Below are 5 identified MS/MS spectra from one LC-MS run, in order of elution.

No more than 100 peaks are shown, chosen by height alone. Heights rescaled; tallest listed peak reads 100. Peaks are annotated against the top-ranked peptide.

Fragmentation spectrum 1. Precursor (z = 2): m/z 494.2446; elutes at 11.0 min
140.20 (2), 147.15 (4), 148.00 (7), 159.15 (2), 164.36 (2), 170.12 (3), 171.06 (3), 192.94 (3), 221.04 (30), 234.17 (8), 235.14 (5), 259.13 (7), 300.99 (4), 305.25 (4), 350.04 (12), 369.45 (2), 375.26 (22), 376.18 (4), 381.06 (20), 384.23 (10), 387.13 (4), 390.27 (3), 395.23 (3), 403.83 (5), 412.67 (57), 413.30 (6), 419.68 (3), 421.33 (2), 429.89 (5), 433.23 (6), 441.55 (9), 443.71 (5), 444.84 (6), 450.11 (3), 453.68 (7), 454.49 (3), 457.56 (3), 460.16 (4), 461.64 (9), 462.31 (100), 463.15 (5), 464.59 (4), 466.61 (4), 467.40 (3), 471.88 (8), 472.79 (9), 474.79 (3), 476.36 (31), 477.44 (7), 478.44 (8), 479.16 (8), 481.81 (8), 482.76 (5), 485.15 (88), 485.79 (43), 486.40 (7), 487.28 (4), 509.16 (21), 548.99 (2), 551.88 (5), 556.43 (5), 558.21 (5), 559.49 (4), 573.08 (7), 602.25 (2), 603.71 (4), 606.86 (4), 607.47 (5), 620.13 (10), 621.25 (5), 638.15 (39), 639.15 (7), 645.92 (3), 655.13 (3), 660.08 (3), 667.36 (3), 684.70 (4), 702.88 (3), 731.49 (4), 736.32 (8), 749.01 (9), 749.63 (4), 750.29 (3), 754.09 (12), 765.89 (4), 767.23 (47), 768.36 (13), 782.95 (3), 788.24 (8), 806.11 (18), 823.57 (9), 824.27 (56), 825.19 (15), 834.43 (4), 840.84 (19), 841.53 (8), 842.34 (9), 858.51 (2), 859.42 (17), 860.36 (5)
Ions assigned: 234.17 = y2; 381.06 = y3; 509.16 = y4; 638.15 = y5; 767.23 = y6; 384.23 = y6++; 824.27 = y7; 412.67 = y7++; 221.04 = b2; 350.04 = b3; 754.09 = b6; 620.13 = y5-H2O; 192.94 = a2; 485.15 = parent-H2O++; 639.15 = y5 isotope; 768.36 = y6 isotope; 825.19 = y7 isotope
Putative peptide: YGEEKFSK (99%)

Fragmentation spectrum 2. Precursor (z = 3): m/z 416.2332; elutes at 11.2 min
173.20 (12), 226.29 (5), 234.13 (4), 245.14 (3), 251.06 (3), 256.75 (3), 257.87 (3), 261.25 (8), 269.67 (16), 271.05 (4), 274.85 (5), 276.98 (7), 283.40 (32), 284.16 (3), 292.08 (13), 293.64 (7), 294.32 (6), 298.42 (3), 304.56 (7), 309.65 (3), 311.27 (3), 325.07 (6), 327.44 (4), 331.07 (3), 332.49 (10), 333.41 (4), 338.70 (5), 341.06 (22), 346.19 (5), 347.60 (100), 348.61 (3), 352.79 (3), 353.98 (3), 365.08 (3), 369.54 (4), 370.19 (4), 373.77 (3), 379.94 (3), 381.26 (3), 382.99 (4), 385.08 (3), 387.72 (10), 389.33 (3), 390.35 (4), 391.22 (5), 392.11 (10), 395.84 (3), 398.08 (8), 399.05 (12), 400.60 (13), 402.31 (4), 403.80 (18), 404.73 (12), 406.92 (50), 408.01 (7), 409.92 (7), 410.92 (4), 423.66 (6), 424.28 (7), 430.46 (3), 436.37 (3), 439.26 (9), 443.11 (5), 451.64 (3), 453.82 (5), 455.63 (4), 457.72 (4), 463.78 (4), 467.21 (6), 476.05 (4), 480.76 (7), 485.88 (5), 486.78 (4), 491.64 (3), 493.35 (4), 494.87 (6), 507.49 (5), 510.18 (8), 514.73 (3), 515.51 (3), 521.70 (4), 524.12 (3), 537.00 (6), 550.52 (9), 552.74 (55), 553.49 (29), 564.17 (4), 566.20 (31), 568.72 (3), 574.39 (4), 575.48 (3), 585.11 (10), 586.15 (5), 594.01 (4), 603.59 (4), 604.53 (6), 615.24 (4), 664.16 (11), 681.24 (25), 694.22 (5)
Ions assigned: 681.24 = y5; 341.06 = y5++; 439.26 = y7++; 510.18 = y9++; 370.19 = b4; 467.21 = b5; 566.20 = b6; 283.40 = b6++; 347.60 = b7++
Putative peptide: VKAAPVQYDQK (99%)

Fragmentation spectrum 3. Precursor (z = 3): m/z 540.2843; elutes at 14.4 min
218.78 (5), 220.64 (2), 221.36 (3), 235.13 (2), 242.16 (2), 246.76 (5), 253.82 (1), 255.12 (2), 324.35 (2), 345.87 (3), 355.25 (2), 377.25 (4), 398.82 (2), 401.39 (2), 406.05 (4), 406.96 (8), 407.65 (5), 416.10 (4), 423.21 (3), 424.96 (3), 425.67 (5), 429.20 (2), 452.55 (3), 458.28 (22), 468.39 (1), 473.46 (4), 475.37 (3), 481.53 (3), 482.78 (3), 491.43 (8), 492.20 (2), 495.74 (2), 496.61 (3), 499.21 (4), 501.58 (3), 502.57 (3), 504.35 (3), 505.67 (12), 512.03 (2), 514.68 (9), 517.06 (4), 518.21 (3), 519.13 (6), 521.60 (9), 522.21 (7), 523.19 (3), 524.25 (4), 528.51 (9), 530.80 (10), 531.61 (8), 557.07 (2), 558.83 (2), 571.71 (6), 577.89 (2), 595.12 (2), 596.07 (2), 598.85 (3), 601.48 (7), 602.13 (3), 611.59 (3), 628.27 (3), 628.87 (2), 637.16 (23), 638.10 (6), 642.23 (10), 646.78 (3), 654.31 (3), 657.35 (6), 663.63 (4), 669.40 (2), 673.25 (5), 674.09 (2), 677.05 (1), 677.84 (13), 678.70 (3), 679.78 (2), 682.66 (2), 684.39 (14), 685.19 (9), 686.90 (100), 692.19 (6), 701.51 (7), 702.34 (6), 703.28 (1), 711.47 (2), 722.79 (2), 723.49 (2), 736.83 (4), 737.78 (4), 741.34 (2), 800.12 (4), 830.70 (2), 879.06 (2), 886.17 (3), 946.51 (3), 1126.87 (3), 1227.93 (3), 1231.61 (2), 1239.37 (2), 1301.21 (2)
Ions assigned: 673.25 = y5; 637.16 = y11++; 686.90 = y12++; 458.28 = y12+++; 946.51 = b9; 677.84 = y12-H2O++; 657.35 = b6-NH3; 528.51 = b5-NH3 or y9-H2O++; 674.09 = y5 isotope
Putative peptide: FVVAKESNAHQNFK (99%)

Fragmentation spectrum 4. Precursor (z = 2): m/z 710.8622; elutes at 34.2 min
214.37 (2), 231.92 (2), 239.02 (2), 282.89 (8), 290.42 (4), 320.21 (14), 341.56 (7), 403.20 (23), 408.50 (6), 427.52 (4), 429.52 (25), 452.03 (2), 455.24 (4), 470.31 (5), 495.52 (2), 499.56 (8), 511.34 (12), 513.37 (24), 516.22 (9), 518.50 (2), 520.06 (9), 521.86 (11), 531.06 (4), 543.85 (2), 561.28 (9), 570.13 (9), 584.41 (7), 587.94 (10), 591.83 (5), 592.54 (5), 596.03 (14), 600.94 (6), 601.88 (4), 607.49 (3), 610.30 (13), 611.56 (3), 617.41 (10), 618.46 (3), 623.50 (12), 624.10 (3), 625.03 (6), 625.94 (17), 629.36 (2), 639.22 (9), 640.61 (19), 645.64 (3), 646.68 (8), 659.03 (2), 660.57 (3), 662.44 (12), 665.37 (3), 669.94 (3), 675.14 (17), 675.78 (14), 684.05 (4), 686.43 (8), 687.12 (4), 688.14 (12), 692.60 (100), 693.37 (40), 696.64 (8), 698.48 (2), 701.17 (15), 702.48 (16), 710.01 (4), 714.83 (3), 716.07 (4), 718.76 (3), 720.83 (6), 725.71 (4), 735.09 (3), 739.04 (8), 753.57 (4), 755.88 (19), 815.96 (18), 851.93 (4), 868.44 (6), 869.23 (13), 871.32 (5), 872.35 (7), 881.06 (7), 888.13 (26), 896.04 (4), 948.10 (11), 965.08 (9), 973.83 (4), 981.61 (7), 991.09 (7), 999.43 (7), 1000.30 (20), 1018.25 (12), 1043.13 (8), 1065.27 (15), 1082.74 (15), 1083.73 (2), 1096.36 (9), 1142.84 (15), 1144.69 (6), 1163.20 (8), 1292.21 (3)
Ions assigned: 403.20 = y3; 516.22 = y4; 629.36 = y5; 872.35 = y8; 1144.69 = y11; 698.48 = y6-H2O; 531.06 = b5-H2O; 687.12 = b7-H2O; 688.14 = b7-NH3
Putative peptide: EM(ox)GNTGVSLLLDR (99%)

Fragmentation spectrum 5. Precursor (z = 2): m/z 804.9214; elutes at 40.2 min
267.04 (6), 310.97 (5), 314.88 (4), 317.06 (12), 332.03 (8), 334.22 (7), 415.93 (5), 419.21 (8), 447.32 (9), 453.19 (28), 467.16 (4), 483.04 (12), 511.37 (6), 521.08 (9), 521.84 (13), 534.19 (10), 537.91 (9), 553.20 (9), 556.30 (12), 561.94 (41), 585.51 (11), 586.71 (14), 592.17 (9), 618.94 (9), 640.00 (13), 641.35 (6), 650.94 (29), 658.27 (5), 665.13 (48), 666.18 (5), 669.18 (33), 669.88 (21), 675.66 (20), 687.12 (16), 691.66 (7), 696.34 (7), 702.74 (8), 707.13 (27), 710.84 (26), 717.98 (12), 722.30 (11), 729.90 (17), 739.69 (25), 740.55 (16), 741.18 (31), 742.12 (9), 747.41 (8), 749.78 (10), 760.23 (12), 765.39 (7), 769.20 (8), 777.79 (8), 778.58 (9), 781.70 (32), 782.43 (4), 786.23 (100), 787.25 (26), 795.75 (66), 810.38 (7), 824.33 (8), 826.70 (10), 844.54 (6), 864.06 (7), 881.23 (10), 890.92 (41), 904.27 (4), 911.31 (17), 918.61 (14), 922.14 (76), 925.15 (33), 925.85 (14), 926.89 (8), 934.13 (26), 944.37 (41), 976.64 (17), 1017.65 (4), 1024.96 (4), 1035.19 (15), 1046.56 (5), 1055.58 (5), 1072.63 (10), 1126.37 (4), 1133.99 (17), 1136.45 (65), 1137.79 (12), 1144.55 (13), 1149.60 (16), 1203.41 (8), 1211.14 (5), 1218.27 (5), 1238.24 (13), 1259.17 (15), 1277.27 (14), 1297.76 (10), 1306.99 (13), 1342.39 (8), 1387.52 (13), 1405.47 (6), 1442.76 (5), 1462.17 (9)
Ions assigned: 332.03 = y3; 447.32 = y4; 665.13 = y6; 922.14 = y9; 1035.19 = y10; 1149.60 = y11; 710.84 = y14++; 687.12 = b7; 944.37 = b10; 1405.47 = b14; 314.88 = y3-NH3; 904.27 = y9-H2O; 1203.41 = y12-NH3; 669.18 = b7-H2O; 741.18 = b8-NH3; 1144.55 = b12-H2O; 1387.52 = b14-H2O; 795.75 = parent-H2O++; 666.18 = y6 isotope; 742.12 = b8-NH3 isotope
Putative peptide: STISANLASVFADQGK (99%)

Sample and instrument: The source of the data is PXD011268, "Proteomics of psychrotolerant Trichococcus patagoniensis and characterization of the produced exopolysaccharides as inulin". The sample analysed here came from Trichococcus patagoniensis. Digestion of the proteins employed trypsin. Setup: LTQ Orbitrap, CID. The fragment scans are low resolution (about ±0.5 m/z).